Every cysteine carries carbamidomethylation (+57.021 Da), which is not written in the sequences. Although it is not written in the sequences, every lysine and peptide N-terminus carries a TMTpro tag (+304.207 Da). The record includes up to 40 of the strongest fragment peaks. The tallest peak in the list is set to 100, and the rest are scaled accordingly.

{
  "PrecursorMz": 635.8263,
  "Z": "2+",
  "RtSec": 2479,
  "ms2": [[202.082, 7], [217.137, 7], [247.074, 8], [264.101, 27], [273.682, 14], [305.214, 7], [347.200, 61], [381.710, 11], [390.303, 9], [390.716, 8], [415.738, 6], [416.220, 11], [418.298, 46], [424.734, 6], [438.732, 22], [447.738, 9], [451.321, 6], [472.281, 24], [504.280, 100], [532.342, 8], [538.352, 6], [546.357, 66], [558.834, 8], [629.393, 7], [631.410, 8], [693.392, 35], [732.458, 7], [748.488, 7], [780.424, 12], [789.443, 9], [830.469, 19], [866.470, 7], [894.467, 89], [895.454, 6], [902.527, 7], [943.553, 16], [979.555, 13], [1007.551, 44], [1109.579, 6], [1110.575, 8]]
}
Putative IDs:
* IQM[+15.9949]SNLMN (prob. 99%)
Monoisotopic mass: 1269.6382 Da; Explained intensity: 53%; Cleavages seen: 6 of 7; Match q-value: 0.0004
Annotated peaks:
202.08,internal SN
247.07,y2-NH3+
264.10,y2+
305.21,tag ion
390.30,a1+
418.30,b1+
546.36,b2+
629.39,b3-CH4SO+
693.39,b3+
780.42,b4+
830.47,b5-CH4SO+
866.47,a5+
894.47,b5+
943.55,b6-CH4SO+
979.56,a6+
1007.55,b6+

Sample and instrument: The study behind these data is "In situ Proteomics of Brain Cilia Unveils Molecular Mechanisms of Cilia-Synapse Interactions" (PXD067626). Sample species: Mus musculus. The sample: extract: streptavidin-enriched biotinylated proteins; fraction: fraction 8. The digestion used trypsin. Fragmentation was done with HCD.